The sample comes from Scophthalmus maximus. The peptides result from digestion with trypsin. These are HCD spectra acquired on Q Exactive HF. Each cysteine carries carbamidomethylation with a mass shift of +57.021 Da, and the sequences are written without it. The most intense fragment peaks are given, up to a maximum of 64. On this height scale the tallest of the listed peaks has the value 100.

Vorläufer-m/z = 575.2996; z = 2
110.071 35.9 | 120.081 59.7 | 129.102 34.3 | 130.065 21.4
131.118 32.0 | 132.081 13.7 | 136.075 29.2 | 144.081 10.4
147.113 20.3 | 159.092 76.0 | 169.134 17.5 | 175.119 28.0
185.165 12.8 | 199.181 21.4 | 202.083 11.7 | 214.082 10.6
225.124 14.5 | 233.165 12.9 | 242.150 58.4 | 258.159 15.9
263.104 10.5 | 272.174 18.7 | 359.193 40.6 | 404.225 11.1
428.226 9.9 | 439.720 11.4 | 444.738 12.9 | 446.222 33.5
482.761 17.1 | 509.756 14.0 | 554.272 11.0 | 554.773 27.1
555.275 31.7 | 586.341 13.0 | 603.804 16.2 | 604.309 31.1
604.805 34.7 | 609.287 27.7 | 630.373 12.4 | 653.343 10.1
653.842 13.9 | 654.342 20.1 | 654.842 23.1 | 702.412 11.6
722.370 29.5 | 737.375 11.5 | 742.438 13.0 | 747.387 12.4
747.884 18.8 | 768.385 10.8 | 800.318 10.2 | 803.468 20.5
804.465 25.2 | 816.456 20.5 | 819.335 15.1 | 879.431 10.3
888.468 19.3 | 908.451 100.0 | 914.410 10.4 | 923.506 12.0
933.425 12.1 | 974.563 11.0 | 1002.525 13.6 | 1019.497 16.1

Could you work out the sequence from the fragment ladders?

The precursor has m/z 575.2996 and charge 2+, which gives a neutral mass of 1148.585 Da.

The y series is read from the C-terminus and starts from water plus a proton (19.018):
y1 147.113: +128.095 = K
y3 359.193: +212.080 = maybe D + P; order not shown
y4 446.222: +87.029 = S
y5 609.287: +163.065 = Y
y6 722.370: +113.083 = L/I
y7 908.451: +186.081 = W
From the final y ion to the full peptide (MH+): 241.14 = maybe L/I + Q; order not shown

Series: b; read from: N-terminus; start: a proton (1.007):
b2 242.150: +241.143 = maybe L/I + Q; order not shown
b3 428.226: +186.076 = W
b? 888.468: +460.242 = a gap of unknown composition
End of the b ladder to MH+ - H2O: 243.11 = maybe D + K, or G + W, or R + S; order not shown

Given the precursor mass, the b ion at 888.468 and the y ion at 359.193 break bonds that are 97.06 apart: P
Given the precursor mass, the b ion at 888.468 and the y ion at 147.113 break bonds that are 115.02 apart: D

Combined: <gap 241.143>WLYSPDK. These steps give only the mass of each gap. L is written for L/I.

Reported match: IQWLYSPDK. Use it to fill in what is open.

241.143 = IQ (calculated 241.143)
The peptide's calculated mass is 1148.587 Da.

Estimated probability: 99%
Labelled peaks:
- 129.102: y1-H2O
- 136.075: Imm-Y
- 147.113: y1
- 159.092: Imm-W
- 225.124: b2-NH3
- 242.150: b2
- 359.193: y3
- 428.226: b3
- 446.222: y4
- 509.756: y8-H2O++
- 609.287: y5
- 722.370: y6
- 888.468: b7
- 908.451: y7